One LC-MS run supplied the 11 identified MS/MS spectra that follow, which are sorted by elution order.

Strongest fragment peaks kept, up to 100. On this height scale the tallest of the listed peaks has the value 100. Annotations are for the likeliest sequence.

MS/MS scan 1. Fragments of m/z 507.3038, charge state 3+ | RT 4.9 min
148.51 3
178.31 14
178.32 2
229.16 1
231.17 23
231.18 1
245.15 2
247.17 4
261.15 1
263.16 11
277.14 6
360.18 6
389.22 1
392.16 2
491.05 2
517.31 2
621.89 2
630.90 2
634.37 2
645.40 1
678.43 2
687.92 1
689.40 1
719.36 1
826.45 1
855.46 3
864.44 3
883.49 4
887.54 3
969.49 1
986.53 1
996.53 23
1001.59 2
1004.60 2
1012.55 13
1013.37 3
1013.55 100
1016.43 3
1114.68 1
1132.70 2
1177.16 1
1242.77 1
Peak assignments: c3+ = 389.22, c4+ = 517.31, c10++ = 621.89, z10++ = 630.90, z5+ = 634.37, c5+ = 645.40, c11++ = 678.43, z11++ = 687.92, c7+ = 887.54, c8+ = 1001.59, z8+ = 1004.60, c9+ = 1114.68, z9+ = 1132.70, c10+ = 1242.77
First choice: ENKKKKNNIKLY (confidence 0.90)
Molecular formula: C68H118N20O19
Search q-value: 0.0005
Order not shown by the fragments: K6-N7

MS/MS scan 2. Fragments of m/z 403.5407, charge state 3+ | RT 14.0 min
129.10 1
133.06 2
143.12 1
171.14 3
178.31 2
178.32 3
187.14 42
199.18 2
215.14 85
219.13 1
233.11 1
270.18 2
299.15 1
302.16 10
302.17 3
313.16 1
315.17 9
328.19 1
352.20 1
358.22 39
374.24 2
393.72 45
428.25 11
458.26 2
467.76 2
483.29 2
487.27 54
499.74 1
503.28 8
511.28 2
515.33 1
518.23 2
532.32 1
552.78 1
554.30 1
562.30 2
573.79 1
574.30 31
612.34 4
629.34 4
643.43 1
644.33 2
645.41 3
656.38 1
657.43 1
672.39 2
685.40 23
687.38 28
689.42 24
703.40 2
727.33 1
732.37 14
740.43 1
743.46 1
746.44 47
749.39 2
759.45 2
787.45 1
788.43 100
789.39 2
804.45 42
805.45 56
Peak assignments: c9++ = 467.76, c5+ = 483.29, y9++ = 499.74, c10++ = 511.28, c6+ = 612.34, z6+ = 727.33, c7+ = 740.43
First choice: LPPASEKHGSW (confidence 0.90)
Molecular formula: C55H81N15O16
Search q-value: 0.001
Order not shown by the fragments: L1-P2, P3-S5, H8-G9

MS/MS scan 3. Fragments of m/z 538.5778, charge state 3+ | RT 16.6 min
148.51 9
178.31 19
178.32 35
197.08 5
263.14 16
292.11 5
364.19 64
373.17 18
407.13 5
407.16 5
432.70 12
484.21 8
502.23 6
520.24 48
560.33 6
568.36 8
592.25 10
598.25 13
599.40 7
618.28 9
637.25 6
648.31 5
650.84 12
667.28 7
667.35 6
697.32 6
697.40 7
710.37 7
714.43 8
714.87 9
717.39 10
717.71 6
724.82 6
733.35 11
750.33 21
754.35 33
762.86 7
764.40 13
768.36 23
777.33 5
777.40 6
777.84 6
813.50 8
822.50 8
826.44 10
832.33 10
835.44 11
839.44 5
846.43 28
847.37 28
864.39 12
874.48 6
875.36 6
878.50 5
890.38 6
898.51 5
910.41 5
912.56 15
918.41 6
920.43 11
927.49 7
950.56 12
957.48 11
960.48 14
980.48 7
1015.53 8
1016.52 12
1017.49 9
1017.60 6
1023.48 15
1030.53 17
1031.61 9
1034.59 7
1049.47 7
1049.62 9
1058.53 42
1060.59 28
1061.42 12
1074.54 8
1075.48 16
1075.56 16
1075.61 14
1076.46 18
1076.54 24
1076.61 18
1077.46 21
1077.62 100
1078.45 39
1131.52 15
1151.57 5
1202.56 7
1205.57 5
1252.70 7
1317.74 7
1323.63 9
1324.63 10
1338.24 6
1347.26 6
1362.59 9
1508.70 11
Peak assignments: c2+ = 292.11, c3+ = 407.13, b8-NH3++ = 407.16, z4+ = 484.21, c5+ = 592.25, z5+ = 598.25, z6+ = 697.32, c14++ = 750.33, z7+ = 768.36, c8+ = 847.37, c9+ = 918.41, c10+ = 1017.49, z10+ = 1023.48, c11+ = 1131.52, z11+ = 1151.57, c12+ = 1202.56, z13+ = 1323.63, z13+H+ = 1324.63, c13+ = 1362.59
First choice: C(cam)NDGKTPGAVNAC(cam)HL (confidence 0.99)
Molecular formula: C64H104N22O23S2
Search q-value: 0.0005
Organism: Homo sapiens
Order not shown by the fragments: C1-N2, T6-G8

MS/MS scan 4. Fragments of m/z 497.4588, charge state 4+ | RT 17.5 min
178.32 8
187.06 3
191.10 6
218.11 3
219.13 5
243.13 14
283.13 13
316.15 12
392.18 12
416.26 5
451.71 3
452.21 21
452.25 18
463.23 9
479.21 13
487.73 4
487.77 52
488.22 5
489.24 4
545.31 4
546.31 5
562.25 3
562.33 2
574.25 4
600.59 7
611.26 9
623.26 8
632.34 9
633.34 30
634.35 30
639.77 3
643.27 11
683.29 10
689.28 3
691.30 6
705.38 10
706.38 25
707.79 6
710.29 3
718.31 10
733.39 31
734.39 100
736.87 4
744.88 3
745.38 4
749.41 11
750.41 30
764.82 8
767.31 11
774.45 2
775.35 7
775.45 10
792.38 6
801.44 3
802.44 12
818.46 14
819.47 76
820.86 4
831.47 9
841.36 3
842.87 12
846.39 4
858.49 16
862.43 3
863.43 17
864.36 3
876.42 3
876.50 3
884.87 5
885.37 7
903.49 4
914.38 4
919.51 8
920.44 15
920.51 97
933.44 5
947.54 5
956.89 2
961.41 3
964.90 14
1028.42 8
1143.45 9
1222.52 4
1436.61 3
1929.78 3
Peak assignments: c4+ = 463.23, c14+++ = 562.25, z4+ = 574.25, c15+++ = 600.59, z9++ = 611.26, c5+ = 623.26, z10++ = 639.77, z11++ = 683.29, z5+ = 689.28, y11++ = 691.30, c12++ = 707.79, c6+ = 710.29, c13++ = 764.82, c7+ = 767.31, z13++ = 841.36, c14++ = 842.87, z6+H+ = 846.39, z14++ = 884.87, z14++ M+1 = 885.37, c8+ = 914.38, z7+H+ = 961.41, c9+ = 1028.42, c10+ = 1143.45, z9+H+ = 1222.52
First choice: SDSRC(cam)SGFNDRDNRDW (confidence 0.90)
Molecular formula: C78H115N29O31S
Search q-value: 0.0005
Organism: Homo sapiens
Order not shown by the fragments: S1-D2

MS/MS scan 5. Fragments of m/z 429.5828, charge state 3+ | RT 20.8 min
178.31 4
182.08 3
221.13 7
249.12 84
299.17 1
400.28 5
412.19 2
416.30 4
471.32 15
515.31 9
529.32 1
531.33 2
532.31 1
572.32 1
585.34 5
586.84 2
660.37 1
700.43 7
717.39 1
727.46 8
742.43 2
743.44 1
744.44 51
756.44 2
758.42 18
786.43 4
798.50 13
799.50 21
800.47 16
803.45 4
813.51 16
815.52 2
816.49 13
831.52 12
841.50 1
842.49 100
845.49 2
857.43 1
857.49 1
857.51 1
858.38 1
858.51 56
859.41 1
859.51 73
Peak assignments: c10++ = 529.32, c5+ = 532.31, y11-H2O++ = 585.34, c11++ = 586.84, c6+ = 660.37, c7+ = 717.39, z7+ = 756.44, c8+ = 845.49, z8+ = 857.49
First choice: VEKGTQGKIVDL (confidence 0.90)
Molecular formula: C56H99N15O19
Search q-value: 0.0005
Organism: Homo sapiens
Order not shown by the fragments: V1-G4, I9-V10

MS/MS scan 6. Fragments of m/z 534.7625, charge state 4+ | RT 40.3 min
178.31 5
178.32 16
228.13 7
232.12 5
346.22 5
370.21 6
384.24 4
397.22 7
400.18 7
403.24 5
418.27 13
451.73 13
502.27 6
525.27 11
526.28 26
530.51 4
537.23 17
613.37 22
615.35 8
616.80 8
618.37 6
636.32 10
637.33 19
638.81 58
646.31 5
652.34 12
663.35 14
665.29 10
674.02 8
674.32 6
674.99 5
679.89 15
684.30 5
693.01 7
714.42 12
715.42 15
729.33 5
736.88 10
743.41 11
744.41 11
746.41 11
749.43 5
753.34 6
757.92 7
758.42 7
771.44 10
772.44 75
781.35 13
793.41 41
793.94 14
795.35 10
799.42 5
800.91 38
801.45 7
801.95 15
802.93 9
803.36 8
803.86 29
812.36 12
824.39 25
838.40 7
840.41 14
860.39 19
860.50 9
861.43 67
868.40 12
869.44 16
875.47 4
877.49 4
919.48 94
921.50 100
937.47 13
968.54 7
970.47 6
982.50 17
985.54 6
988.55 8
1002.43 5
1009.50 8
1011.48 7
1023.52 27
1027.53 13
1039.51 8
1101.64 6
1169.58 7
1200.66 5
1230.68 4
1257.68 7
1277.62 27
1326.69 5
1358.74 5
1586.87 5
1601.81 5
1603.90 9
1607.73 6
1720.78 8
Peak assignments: z3+ = 400.18, c4+ = 418.27, p-NH3++++ = 530.51, z4+ = 537.23, z10++ = 638.81, c12++ = 663.35, z5+ = 665.29, z17+++ = 674.32, c13++ = 736.88, c7+ = 746.41, z12++ = 753.34, c14++ = 800.91, z6+ = 812.36, z14++ = 860.39, c8+ = 861.43, y14++ = 868.40, c15++ = 869.44, c11+ = 1169.58, z10+H+ = 1277.62, z14+H+ = 1720.78
First choice: VTVTDVNDNPPRFQHHPY (confidence 0.99)
Molecular formula: C95H138N28O29
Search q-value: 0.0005
Organism: Homo sapiens
Order not shown by the fragments: T2-T4, D5-V6, N9-P11, H16-Y18

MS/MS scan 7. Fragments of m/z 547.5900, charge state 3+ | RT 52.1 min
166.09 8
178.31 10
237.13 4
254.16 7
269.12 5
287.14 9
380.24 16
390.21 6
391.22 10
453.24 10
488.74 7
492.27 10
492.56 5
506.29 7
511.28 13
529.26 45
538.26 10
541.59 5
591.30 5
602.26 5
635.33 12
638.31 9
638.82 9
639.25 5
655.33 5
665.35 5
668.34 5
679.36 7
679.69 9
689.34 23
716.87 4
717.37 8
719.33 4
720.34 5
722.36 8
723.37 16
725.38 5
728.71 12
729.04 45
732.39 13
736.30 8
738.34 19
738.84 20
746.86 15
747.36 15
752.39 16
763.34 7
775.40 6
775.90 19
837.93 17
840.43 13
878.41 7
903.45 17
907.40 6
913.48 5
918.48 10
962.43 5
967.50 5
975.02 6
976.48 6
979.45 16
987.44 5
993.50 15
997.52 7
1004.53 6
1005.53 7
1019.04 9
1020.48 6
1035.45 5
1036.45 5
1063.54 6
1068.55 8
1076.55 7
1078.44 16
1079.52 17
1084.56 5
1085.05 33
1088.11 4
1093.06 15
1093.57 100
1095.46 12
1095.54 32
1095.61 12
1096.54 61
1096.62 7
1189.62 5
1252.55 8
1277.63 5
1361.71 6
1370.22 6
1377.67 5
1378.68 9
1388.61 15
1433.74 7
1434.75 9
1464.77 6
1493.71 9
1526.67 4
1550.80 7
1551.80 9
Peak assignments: y1+ = 166.09, b2+ = 237.13, c2+ = 254.16, c3-H+ = 390.21, c3+ = 391.22, b8++ = 453.24, c4+ = 492.27, p-H2O+++ = 541.59, c11++ = 638.82, y5+ = 639.25, c5+ = 655.33, c12++ = 689.34, y6+ = 736.30, b13++ = 738.34, b13++ M+1 = 738.84, c13++ = 746.86, c13++ M+1 = 747.36, z13++ = 763.34, z9+ = 987.44, z11+H+ = 1252.55, c12+ = 1377.67, z12+ = 1388.61, z13+H+ = 1526.67
First choice: VHHTYVPAPPC(cam)TDF (confidence 0.99)
Molecular formula: C75H105N19O21S
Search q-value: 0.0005
Organism: Homo sapiens
Order not shown by the fragments: V6-A8, P10-C11

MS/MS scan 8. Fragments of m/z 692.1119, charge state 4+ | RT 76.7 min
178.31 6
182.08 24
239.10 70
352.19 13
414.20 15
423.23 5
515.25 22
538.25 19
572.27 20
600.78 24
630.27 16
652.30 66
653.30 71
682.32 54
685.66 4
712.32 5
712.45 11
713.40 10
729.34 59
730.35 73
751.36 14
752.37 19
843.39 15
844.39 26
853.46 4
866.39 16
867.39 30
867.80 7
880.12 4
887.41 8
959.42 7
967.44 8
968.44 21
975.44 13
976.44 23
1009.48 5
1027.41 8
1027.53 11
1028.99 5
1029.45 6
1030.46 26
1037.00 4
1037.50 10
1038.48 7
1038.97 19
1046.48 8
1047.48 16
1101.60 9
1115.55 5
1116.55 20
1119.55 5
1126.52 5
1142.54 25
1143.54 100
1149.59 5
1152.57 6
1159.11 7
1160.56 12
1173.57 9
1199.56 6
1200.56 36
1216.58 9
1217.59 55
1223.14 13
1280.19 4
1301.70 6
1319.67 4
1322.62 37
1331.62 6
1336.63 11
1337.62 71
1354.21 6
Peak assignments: y1+ = 182.08, c6+ = 713.40, c24+++ = 867.80, z19++ = 1027.53, c20++ = 1101.60, c10+ = 1119.55, c21++ = 1159.11, c23++ = 1223.14
First choice: LNPQDKDGSFSVVITGLRKEDAGRY (confidence 0.90)
Molecular formula: C120H193N35O40
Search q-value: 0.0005
Organism: Homo sapiens
Order not shown by the fragments: L1-K6, D7-F10, S11-E20, A22-G23
Likely also present: INDATDVNDALGY (2+), giving y2+ = 239.10, y3+ = 352.19, b4+ = 414.20, y4+ = 423.23, b5+ = 515.25, y5+ = 538.25, b6+ = 630.27, y6+ = 652.30, b7+ = 729.34, y7+ = 751.36, b8+ = 843.39, y8+ = 866.39, y9+ = 967.44, b10+ = 1029.45, y10+ = 1038.48, b11+ = 1142.54, b12+ = 1199.56

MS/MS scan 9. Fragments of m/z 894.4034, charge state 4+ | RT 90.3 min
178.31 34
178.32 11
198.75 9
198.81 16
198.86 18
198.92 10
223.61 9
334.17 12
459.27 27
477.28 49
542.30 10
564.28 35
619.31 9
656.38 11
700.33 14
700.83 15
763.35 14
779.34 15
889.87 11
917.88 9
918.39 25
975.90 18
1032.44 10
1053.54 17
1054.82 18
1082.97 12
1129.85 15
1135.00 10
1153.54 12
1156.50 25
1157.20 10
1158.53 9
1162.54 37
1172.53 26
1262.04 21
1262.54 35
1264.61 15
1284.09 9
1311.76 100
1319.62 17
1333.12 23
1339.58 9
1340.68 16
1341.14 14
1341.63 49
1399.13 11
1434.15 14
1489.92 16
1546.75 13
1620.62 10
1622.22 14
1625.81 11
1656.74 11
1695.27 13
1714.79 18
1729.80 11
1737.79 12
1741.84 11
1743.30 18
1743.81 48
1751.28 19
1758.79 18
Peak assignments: c2+ = 334.17, c4+ = 619.31, c5+ = 779.34, c15++ = 889.87, c16++ = 918.39, c17++ = 975.90, c18++ = 1032.44, z9+H+ = 1053.54, c19++ = 1082.97, c30+++ = 1129.85, c20++ = 1156.50, c22++ = 1262.54, z11+ = 1264.61, c24++ = 1339.58, z26++ = 1399.13, z14+ = 1625.81, z15+H+ = 1741.84
First choice: RC(cam)REC(cam)RPGGSC(cam)APC(cam)GGDLTFDPGPRDLVEPW (confidence 0.90)
Molecular formula: C148H228N48O48S4
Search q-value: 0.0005
Organism: Homo sapiens
Order not shown by the fragments: R1-C2, R3-E4, R6-G15, D21-P22, G23-P24, R25-P30

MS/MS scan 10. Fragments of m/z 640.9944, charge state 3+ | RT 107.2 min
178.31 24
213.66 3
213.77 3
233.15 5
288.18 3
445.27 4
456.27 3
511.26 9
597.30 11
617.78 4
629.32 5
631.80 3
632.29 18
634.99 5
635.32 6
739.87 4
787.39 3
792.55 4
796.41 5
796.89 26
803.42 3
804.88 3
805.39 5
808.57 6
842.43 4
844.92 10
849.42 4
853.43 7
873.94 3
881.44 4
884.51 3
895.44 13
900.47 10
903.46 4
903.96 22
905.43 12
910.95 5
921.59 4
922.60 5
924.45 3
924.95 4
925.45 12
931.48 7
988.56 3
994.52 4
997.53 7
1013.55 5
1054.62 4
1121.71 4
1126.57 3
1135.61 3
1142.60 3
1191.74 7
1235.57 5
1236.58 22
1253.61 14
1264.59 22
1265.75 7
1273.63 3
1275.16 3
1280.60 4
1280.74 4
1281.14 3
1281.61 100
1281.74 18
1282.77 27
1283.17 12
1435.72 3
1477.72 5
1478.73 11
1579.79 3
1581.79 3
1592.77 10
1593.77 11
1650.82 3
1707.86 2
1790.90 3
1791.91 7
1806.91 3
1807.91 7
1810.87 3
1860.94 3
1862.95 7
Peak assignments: y2+ = 233.15, c2+ = 288.18, z4+H+ = 445.27, c4+ = 456.27, b9++ = 511.26, p-H2O+++ = 634.99, p-NH3+++ = 635.32, c13++ = 739.87, z7+ = 787.39, c7+ = 796.41, c14++ = 796.89, y7+ = 803.42, b15++ = 844.92, c15++ = 853.43, b16++ = 895.44, y8+ = 900.47, c8+ = 925.45, z9+ = 997.53, y9+ = 1013.55, z10+ = 1126.57, y10+ = 1142.60, c13-H+ = 1477.72, c13+ = 1478.73, y14+ = 1579.79, c14+ = 1592.77, c14+ M+1 = 1593.77, y15+ = 1650.82, z16+ = 1790.90, z16+H+ = 1791.91
First choice: NRAPQPDELPEVDNLTL (confidence 0.99)
Molecular formula: C82H133N23O30
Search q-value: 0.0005
Organism: Homo sapiens
Order not shown by the fragments: Q5-D7, E11-D13

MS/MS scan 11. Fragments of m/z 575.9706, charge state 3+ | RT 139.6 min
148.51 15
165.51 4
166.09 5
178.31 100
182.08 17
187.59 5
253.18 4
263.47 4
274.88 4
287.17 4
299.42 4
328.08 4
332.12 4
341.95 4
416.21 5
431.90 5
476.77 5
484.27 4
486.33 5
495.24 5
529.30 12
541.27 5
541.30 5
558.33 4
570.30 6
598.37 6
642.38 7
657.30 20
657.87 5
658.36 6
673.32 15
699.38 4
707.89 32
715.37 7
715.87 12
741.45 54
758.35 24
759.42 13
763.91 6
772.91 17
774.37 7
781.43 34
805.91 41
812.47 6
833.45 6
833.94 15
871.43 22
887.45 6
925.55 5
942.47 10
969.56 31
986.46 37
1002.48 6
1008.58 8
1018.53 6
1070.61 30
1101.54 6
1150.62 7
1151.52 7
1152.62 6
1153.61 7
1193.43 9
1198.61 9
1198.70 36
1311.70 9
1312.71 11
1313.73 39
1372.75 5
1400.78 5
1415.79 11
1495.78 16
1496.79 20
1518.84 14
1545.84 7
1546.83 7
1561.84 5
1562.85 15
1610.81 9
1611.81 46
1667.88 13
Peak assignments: y1+ = 182.08, c4+ = 416.21, c5+ = 529.30, c6+ = 642.38, z5+ = 657.30, y5+ = 673.32, b13++ = 699.38, c13++ = 707.89, c7+ = 741.45, z6+ = 758.35, b14-H2O++ = 763.91, b14++ = 772.91, y6+ = 774.37, c14++ = 781.43, z14++ = 805.91, z7+ = 871.43, y7+ = 887.45, c9+ = 969.56, z8+ = 986.46, y8+ = 1002.48, c10+ = 1070.61, y9+ = 1101.54, z10+ = 1198.61, c11+ = 1198.70, z11+ = 1311.70, z11+H+ = 1312.71, c12+ = 1313.73, z13+ = 1495.78, z13+H+ = 1496.79, c14+ = 1561.84, z14+ = 1610.81, z14+H+ = 1611.81
First choice: VDSPIIVDITKDTFY (confidence 0.99)
Molecular formula: C80H124N16O26
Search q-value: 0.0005
Organism: Homo sapiens
Order not shown by the fragments: S3-P4

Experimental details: The biological source of the sample is Homo sapiens. Sample conditions: method: Orbitrap Fusion Lumos, chymotrypsin digest, EThcD. Digestion: chymotrypsin. Fragmentation method: EThcD.